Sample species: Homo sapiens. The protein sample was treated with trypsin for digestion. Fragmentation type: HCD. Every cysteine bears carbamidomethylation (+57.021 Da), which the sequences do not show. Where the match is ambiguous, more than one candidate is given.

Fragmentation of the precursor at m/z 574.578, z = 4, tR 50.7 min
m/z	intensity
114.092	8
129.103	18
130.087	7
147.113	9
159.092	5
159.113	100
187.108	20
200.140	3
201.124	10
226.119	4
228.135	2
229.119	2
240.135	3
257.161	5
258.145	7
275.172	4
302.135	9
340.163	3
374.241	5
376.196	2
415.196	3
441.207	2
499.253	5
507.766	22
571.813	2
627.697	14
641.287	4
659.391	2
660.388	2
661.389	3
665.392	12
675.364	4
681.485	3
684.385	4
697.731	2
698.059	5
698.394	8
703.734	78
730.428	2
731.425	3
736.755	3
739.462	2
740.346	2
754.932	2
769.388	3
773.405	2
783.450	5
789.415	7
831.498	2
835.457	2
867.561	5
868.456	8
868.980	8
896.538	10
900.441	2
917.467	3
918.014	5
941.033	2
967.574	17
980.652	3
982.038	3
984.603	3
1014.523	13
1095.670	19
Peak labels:
m/z 147.113: y1
m/z 275.172: y2
m/z 374.241: y3
m/z 675.364: y6
m/z 789.415: y7
m/z 917.467: y8
m/z 1014.523: y9
m/z 507.766: y9^2
m/z 571.813: y10^2
m/z 941.033: y16^2
m/z 627.697: y16^3
m/z 665.392: y17^3
m/z 703.734: y18^3
m/z 736.755: y19^3
m/z 187.108: b2
m/z 302.135: b3
m/z 129.103: y1-18
m/z 130.087: y1-17
m/z 257.161: y2-18
m/z 258.145: y2-17
m/z 900.441: y8-17
m/z 499.253: y9-17^2
m/z 159.113: a2
m/z 200.140: int(AK)
m/z 201.124: int(DI-28)
m/z 226.119: int(PQ)
m/z 228.135: int(VQ)
m/z 229.119: int(DI)
m/z 340.163: int(PQN)
m/z 415.196: int(DIW)
m/z 441.207: int(PQNT)
m/z 641.287: int(PQNTAE)
m/z 159.092: W immonium
Suggested sequence: SVDIWLRVLAKPQNTAEVQK
Probability correct: 0.99
Other possibilities: none
Formula: C103H171N29O30
Calculated mass: 2294.2747 Da
Bonds covered: 12 of 19